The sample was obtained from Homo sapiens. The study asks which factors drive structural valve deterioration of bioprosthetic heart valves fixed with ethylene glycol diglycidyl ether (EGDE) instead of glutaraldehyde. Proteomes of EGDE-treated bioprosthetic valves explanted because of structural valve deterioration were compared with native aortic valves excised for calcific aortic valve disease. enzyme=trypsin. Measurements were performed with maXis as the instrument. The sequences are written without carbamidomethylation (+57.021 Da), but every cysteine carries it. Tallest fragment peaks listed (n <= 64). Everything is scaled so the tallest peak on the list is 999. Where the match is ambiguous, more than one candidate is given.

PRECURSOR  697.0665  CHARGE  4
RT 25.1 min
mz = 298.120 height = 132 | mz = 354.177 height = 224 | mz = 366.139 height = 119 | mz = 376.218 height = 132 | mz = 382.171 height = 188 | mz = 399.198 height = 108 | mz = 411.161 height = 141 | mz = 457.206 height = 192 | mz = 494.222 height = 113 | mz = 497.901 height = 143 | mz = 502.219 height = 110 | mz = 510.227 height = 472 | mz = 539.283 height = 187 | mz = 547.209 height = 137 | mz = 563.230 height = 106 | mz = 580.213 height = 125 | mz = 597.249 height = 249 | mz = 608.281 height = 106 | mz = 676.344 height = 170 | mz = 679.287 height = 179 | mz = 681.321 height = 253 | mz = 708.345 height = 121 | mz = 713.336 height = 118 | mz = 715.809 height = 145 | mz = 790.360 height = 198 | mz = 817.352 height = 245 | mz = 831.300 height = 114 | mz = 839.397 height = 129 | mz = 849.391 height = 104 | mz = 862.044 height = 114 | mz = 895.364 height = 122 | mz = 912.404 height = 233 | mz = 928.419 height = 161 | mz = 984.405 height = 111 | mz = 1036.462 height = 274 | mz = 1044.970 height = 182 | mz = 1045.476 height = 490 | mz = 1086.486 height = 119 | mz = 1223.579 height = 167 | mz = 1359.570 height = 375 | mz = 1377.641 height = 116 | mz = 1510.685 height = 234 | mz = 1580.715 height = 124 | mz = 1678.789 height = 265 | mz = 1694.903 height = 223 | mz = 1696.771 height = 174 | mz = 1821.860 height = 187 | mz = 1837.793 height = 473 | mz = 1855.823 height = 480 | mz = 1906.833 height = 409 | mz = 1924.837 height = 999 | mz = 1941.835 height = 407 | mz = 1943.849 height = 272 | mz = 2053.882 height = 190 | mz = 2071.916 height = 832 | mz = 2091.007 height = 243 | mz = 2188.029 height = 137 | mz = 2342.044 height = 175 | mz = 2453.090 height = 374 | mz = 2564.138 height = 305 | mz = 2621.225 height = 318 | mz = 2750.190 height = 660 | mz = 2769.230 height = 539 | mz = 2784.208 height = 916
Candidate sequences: unidentified
Measured neutral mass: 2784.237 Da